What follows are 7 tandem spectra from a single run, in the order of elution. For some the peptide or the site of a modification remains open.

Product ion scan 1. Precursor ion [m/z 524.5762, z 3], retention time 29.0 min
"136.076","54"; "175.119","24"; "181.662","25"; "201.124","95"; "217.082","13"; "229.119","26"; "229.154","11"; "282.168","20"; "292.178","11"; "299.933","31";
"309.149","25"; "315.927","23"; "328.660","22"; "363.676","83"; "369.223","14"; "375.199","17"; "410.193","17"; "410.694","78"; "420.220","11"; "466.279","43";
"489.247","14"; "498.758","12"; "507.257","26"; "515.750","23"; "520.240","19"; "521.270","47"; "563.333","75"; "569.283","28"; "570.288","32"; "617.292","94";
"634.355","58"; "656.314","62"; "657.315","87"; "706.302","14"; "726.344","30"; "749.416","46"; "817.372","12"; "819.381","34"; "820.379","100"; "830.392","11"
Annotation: 175.12 y_1, 369.22 y_3, 466.28 y_4, 563.33 y_5, 282.17 y_5++, 217.08 b_2, 820.38 y_7-NH3, 410.69 y_7-NH3++
Sequence: TDTTASGTNC(+57.02)PPPPR
Probability: 0.90
Alternatives: none
Precursor error: +1.4 ppm
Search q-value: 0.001

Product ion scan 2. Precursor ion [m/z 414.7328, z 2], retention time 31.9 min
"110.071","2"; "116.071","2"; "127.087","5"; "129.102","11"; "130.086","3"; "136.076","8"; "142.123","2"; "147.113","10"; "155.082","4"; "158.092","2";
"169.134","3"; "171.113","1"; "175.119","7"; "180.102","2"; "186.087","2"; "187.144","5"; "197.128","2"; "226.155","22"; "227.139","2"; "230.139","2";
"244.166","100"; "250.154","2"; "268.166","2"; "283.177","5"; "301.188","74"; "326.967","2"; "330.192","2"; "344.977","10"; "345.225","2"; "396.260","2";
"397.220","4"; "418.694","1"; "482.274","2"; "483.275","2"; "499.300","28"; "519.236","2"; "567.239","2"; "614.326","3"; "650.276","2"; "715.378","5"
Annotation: 175.12 y_1, 499.30 y_4, 250.15 y_4++, 614.33 y_5, 715.38 y_6, 158.09 y_1-NH3, 482.27 y_4-NH3, 197.13 b_2-H2O, 187.14 a_2
Sequence: ITDPQVR
Probability: 0.99
Alternatives: none
Precursor error: +1.1 ppm
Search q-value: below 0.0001

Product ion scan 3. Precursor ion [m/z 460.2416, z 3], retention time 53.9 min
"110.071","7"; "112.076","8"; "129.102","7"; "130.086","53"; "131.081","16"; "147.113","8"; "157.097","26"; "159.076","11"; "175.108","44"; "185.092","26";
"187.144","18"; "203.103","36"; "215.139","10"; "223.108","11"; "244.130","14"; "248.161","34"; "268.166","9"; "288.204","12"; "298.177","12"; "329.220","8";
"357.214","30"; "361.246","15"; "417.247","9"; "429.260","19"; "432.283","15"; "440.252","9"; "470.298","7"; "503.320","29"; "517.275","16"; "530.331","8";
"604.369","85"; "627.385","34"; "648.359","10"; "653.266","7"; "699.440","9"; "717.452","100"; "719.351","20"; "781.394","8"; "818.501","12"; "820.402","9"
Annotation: 288.20 y_2, 417.25 y_3, 530.33 y_4, 627.39 y_5, 159.08 b_2, 653.27 b_6, 131.08 a_2, 110.07 H immonium
Sequence: SADNHQVPIEIR
Probability: 0.90
Alternatives: none
Precursor error: +2.1 ppm
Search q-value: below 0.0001

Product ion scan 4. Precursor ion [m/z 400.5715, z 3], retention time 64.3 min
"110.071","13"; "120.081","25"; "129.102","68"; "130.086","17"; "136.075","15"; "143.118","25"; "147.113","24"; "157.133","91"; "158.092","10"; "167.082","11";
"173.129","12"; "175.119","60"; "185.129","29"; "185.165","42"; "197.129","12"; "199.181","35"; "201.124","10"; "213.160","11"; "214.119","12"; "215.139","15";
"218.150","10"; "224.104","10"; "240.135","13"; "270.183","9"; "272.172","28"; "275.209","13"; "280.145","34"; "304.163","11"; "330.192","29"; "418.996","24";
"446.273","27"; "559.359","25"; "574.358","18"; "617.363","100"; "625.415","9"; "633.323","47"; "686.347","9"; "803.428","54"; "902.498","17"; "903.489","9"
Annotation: 147.11 y_1, 275.21 y_2, 633.32 y_6, 803.43 y_8, 902.50 y_9, 185.13 b_2, 129.10 y_1-H2O, 130.09 y_1-NH3, 157.13 a_2, 270.18 internal-LVG
Sequence: LALVGLGGDEKK
Probability: 0.99
Alternatives: none
Precursor error: +0.4 ppm
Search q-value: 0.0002

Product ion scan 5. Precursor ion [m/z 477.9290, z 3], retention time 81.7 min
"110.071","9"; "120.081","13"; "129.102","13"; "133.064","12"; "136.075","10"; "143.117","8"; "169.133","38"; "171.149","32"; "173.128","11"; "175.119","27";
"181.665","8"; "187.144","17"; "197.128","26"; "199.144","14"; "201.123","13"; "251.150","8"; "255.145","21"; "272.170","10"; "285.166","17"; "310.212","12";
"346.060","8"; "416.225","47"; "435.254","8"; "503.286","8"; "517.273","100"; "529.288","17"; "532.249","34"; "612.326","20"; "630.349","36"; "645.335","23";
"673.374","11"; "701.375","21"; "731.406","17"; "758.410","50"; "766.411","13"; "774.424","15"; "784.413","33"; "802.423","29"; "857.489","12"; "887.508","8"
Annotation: 175.12 y_1, 272.17 y_2, 416.23 y_4, 517.27 y_5, 630.35 y_6, 731.41 y_7, 285.17 b_2, 529.29 b_4, 701.38 b_6, 802.42 b_7, 255.15 y_2-NH3, 612.33 b_5-H2O, 784.41 b_7-H2O, 673.37 a_6, 774.42 a_7, 120.08 F immonium
Sequence: RQPFTATITGSPR
Probability: 0.99
Alternatives: none
Precursor error: +1.5 ppm
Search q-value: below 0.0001

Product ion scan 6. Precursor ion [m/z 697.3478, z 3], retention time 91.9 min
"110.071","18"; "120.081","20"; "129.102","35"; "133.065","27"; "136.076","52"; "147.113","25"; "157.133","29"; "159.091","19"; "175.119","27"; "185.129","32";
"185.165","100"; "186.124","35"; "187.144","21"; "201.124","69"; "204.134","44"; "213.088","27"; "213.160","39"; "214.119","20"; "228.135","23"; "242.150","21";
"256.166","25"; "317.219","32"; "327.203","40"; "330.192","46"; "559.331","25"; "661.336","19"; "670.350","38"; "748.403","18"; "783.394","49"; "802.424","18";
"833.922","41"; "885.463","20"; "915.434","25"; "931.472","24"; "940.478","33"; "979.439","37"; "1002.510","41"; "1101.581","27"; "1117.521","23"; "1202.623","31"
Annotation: 147.11 y_1, 748.40 y_7, 885.46 y_8, 242.15 b_2, 129.10 y_1-H2O, 110.07 H immonium, 136.08 Y immonium
Sequence: LQGAYVSDEEIHAVVTAC(+57.02)K
Probability: 0.60
Alternatives: none
Another precursor seems to contribute: VLNVTPEHTVAEQDELLGK [z=3] - 204.13 y_2, 213.16 b_2, 317.22 y_3, 327.20 b_3, 931.47 y_8, 1002.51 y_9, 1101.58 y_10, 1202.62 y_11

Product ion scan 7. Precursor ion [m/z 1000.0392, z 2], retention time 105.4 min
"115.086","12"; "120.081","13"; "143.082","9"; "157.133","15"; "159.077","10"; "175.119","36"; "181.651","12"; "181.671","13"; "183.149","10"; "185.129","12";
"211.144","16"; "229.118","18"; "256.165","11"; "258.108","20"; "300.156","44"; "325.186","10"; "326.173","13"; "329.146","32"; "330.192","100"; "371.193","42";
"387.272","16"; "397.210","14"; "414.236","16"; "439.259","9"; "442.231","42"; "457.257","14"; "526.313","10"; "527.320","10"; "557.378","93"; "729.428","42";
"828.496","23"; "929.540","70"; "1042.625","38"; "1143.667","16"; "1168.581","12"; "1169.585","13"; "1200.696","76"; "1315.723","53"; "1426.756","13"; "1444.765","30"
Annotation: 175.12 y_1, 387.27 y_3, 557.38 y_5, 729.43 y_7, 828.50 y_8, 929.54 y_9, 1042.63 y_10, 1143.67 y_11, 1200.70 y_12, 1315.72 y_13, 1444.77 y_14, 143.08 b_2, 256.17 b_3, 371.19 b_4, 442.23 b_5, 1426.76 y_14-H2O, 115.09 a_2, 414.24 a_5, 157.13 internal-AL-CO, 159.08 internal-GT, 185.13 internal-AL, 229.12 internal-LD, 300.16 internal-ALD
Sequence: AALDALEDGTITVGDAVVIR
Probability: 0.99
Alternatives: none
Precursor error: +0.3 ppm
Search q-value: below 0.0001

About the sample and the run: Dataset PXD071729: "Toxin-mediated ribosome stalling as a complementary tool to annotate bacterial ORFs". Sample from Mycobacterium tuberculosis H37Rv. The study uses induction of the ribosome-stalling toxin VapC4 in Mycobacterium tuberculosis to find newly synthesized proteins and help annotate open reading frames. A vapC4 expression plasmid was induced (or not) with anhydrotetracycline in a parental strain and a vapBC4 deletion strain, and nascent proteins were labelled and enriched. Digestion of the proteins employed trypsin. The experiment used Orbitrap Eclipse as its mass spectrometer.